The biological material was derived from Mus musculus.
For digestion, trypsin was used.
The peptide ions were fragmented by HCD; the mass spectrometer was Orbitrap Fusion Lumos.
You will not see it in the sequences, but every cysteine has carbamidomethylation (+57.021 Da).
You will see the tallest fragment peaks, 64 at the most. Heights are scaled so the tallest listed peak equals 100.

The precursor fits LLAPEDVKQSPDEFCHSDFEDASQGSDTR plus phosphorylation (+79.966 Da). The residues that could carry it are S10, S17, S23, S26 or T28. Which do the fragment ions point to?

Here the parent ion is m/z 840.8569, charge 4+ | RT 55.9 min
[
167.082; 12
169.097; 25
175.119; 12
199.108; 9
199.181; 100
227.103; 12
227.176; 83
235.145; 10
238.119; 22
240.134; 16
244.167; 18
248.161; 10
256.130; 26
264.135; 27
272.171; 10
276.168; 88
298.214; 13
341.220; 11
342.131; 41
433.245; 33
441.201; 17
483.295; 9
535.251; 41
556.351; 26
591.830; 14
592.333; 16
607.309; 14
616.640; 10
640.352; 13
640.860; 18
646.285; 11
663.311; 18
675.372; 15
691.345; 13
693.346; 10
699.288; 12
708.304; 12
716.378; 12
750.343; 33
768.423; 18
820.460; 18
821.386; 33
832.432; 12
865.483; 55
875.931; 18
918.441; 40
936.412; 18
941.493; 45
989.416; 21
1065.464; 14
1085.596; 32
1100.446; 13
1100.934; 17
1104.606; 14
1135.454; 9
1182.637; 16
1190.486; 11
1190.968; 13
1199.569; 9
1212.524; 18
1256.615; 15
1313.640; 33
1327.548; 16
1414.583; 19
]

Answer: S10 (LLAPEDVKQS(+79.97)PDEFCHSDFEDASQGSDTR). Ion evidence (y19++ at 1100.446 and y13 at 1414.583) fits S10, not S17. Putting the modification on S10 matches y7 at 750.343, y8 at 821.386 and y13 at 1414.583; putting it on S23 does not. With the modification on S10 there is a fit to y5 at 535.251, y7 at 750.343 and y8 at 821.386; with it on S26 there is not.

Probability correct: 0.99
Fragment assignments:
* 175.12 = y1
* 199.18 = a2
* 227.18 = b2
* 276.17 = y2
* 298.21 = b3
* 342.13 = internal PED
* 441.20 = internal PEDV
* 535.25 = y5
* 646.29 = y6-NH3
* 663.31 = y6
* 699.29 = y13-NH3++
* 750.34 = y7
* 821.39 = y8
* 936.41 = y9
* 1065.46 = y10
* 1100.45 = y19++
* 1212.52 = y11
* 1327.55 = y12
* 1414.58 = y13